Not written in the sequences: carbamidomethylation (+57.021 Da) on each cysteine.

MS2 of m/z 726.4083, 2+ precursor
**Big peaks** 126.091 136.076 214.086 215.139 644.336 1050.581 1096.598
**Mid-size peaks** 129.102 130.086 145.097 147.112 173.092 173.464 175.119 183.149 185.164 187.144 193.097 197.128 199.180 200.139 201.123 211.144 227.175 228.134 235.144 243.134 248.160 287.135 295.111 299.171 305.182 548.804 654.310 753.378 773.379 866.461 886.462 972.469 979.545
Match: EILPLIEPGVSER, probability 99%
PTMs: none | Molecular formula: C65H110N16O21 | Theoretical neutral mass: 1450.8031 Da | Explained intensity: 27% | Backbone bonds with an ion: 6 of 12 | Neutral mass: 1450.802 Da
Labelled peaks:
* 175.119 = y1
* 215.139 = a2
* 243.134 = b2
* 287.135 = y2-NH3
* 548.804 = y10 2+
* 644.336 = y6
* 773.379 = y7
* 886.462 = y8
* 1096.598 = y10

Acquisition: Mouse cecal microbial communities were incubated anaerobically in diluted medium with inulin, either unlabeled or uniformly 13C-labeled, to trace substrate assimilation into proteins by proteomic stable isotope probing. Samples were taken over a 24-hour time course (0–24 h) with biological replicates and analysed by label-free metaproteomics. The protease used was trypsin. Peptides were fragmented with HCD and the spectra were recorded on Orbitrap Fusion.